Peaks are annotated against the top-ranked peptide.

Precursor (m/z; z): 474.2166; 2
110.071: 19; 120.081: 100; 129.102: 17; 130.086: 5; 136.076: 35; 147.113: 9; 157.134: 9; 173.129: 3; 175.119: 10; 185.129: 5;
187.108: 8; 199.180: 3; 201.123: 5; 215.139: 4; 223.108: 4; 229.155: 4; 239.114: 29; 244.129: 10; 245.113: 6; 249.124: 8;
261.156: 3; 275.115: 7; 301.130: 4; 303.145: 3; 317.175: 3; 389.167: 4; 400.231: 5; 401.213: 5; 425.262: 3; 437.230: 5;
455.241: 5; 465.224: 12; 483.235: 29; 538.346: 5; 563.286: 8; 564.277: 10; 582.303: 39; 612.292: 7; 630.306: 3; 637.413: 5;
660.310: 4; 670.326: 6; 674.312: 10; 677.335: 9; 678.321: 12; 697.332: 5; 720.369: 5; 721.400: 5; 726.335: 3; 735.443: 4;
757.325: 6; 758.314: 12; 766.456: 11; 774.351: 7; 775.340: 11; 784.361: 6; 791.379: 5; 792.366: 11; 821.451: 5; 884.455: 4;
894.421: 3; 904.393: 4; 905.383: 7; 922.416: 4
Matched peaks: 175.119 is y1, 582.303 is y4, 697.332 is y5, 784.361 is y6, 223.108 is a2, 120.081 is Imm-F, 136.076 is Imm-Y
Hits: {"YSDPFYR": 0.65}
Precursor neutral mass: 946.419 Da

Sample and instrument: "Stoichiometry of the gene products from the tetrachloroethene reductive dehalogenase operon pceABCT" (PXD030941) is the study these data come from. Digestion was done with trypsin. Acquisition instrument: Orbitrap Exploris 480.